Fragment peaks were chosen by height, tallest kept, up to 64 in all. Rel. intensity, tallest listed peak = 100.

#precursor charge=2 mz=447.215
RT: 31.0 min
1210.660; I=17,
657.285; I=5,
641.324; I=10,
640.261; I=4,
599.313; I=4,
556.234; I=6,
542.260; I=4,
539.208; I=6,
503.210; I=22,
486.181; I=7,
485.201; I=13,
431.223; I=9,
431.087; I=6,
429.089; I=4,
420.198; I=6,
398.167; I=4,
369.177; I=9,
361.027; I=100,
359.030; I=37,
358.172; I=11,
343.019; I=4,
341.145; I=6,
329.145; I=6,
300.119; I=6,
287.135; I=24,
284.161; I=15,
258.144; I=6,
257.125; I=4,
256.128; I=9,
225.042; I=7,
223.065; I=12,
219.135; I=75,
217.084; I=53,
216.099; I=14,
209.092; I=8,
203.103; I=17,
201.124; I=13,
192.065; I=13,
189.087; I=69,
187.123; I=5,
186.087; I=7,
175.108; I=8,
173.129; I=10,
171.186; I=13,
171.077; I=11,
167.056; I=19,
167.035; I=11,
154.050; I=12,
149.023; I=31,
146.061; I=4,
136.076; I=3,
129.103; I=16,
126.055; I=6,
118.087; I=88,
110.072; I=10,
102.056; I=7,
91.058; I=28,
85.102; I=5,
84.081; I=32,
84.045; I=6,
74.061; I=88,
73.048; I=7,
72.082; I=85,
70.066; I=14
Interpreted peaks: y1 = 118.087, Imm-T = 74.061, Imm-V = 72.082, y2 = 219.135, a2 = 189.087, b2 = 217.084, int TNA = 287.135, b5 = 503.210, y2-18 = 201.124, b5-18 = 485.201, int TNAA = 358.172, Imm-E = 102.056, b5-17 = 486.181, b3-18 = 300.119, Imm-E-18 = 84.045, b6-18 = 556.234, b7-18 = 657.285, int NAA = 257.125
Matches:
1. SETNAATTV (prob. 0.99)
PTMs: none; Calculated monoisotopic mass: 892.4138 Da; Protein match: Secretory carrier-associated membrane protein 2 (SCAMP2, O15127); Protein positions: 41-49

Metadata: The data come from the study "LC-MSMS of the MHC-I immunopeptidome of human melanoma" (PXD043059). This one is from Homo sapiens. Conditions of this sample: extract: MHC class I immunoprecipitated peptides. No digest: the peptides were measured without adding a protease. The measurements were made on orbitrap.